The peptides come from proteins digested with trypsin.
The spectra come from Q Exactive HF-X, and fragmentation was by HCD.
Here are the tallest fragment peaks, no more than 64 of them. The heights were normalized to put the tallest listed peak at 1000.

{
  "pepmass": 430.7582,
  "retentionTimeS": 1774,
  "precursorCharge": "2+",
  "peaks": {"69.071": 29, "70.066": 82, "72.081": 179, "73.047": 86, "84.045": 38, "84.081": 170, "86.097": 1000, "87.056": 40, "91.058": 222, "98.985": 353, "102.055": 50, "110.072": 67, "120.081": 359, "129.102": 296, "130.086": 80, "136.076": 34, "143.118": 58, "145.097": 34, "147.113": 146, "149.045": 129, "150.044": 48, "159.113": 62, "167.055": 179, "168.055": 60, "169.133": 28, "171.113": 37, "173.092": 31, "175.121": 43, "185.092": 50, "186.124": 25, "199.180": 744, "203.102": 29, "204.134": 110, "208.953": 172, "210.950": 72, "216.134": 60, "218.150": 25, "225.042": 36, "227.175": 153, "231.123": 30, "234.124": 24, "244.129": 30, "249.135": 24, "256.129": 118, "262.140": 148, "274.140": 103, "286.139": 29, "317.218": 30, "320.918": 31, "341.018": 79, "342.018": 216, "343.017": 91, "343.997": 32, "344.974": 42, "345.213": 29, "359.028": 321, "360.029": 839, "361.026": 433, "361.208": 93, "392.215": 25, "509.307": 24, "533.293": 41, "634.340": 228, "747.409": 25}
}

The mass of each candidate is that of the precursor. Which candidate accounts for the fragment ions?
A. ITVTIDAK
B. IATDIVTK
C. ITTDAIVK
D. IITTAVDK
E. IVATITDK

D, namely IITTAVDK. Totals of matched b and y ions: 2 for A, 1 for B, 1 for C, 6 for D and 2 for E.

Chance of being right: 95%
Fragment ions: imm(V) = 72.081; imm(K-NH3) = 84.081; imm(L/I) = 86.097; y1-H2O = 129.102; y1-NH3 = 130.086; y1 = 147.113; a2 = 199.180; b2 = 227.175; y2-H2O = 244.129; TTA-H2O internal = 256.129; y2 = 262.140; TTA internal = 274.140; AVD internal = 286.139; y3 = 361.208; y5 = 533.293; y6 = 634.340